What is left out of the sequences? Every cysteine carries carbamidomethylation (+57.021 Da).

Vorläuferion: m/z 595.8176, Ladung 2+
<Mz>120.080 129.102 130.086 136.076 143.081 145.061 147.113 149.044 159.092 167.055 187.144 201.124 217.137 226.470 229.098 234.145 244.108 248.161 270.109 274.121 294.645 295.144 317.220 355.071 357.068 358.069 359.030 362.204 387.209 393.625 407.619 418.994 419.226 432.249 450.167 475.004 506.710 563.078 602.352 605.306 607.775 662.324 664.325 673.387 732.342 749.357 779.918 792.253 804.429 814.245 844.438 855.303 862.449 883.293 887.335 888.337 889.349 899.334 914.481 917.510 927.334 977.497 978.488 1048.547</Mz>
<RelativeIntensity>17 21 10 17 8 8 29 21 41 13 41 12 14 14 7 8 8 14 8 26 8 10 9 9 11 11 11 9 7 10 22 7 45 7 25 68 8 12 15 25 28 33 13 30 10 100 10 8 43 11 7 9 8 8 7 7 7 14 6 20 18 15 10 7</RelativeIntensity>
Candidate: AAMLMAGIDGIK
Estimated confidence: confident
Share of listed intensity explained: 21%
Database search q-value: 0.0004
Precursor neutral mass: 1189.621 Da
Specificity: one end was not made by the enzyme
Order taken from the database: G7-I8, G10-I11
What each peak is:
y1 147.11
y3 317.22
y4 432.25
y6 602.35
y7 673.39
y8 804.43
y9 917.51
y10 1048.55
b2 143.08
b3 274.12
b4 387.21
y1-H2O 129.10
y1-NH3 130.09

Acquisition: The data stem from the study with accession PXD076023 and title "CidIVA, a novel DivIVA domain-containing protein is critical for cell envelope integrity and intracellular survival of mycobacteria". Digestion protease: trypsin. MS/MS on orbitrap, fragmentation by HCD.